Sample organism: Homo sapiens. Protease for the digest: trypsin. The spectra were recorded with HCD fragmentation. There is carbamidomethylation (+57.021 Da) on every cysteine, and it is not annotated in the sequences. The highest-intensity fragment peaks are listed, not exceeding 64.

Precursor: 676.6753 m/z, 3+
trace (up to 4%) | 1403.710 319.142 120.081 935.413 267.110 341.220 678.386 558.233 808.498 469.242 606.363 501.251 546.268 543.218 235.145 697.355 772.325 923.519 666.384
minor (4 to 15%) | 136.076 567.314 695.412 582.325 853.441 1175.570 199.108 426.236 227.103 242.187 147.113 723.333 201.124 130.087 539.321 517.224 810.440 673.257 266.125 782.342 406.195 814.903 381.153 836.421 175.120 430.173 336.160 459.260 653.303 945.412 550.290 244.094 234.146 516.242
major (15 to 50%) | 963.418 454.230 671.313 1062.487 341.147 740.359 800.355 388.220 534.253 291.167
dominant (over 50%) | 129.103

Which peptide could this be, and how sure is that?
- [Carbamyl]-DIKPENLLVYEHQDGSK, confident

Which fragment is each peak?
129.103 = y1-H2O, 963.418 = y8, 454.230 = internal PENL, 671.313 = y6, 1062.487 = y9, 341.147 = internal PEN, 740.359 = b6, 800.355 = y7, 534.253 = y5, 291.167 = y3, 136.076 = immonium Y, 567.314 = internal PENLL, 853.441 = b7, 1175.570 = y10, 199.108 = internal PE-CO, 227.103 = internal PE, 242.187 = internal IK, 147.113 = y1, 723.333 = b6-NH3, 130.087 = y1-NH3, 517.224 = y5-NH3, 266.125 = internal HQ, 782.342 = y7-H2O, 406.195 = y4, 814.903 = y14^2, 381.153 = internal HQD, 836.421 = b7-NH3, 430.173 = internal YEH, 336.160 = y6^2, 653.303 = y6-H2O, 945.412 = y8-H2O, 244.094 = internal EN, 234.146 = y2, 516.242 = y5-H2O, 267.110 = internal EH, 341.220 = internal NLL, 558.233 = internal YEHQ, 469.242 = internal KPEN, 666.384 = internal PENLLV